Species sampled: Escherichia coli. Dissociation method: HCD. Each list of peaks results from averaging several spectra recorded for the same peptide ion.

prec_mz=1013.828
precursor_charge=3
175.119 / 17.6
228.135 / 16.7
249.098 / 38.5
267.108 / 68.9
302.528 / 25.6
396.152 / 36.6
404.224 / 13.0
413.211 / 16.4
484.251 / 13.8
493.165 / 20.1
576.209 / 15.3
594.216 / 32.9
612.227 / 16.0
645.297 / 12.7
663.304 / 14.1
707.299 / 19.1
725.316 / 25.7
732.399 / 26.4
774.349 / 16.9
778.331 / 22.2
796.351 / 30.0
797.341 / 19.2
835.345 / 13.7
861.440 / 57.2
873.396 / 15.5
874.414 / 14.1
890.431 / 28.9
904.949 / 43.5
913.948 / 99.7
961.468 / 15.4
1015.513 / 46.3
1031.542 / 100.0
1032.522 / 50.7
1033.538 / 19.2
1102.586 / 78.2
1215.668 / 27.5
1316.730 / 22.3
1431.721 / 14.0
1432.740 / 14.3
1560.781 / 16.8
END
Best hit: EHEDTLAGIEATGVTQRNGVLVFTGDYF (fairly confident)
Modified residues: none
Intensity explained: 34%
Bonds covered: 7 of 27
Source protein: Protein YciN (yciN, P0AB61)
Location: 23-50
Order not fixed by the main ion series: E1-H2, D4-T5, G8-R17, N18-V20, L21-F28
Peak annotations: 249.098 -> b2-H2O, 267.108 -> b2, 396.152 -> b3, 493.165 -> b4-H2O, 594.216 -> b5-H2O, 612.227 -> b5, 707.299 -> b6-H2O, 725.316 -> b6, 778.331 -> b7-H2O, 796.351 -> b7, 797.341 -> b7 isotope, 835.345 -> b8-H2O, 904.949 -> b17 2+, 961.468 -> y8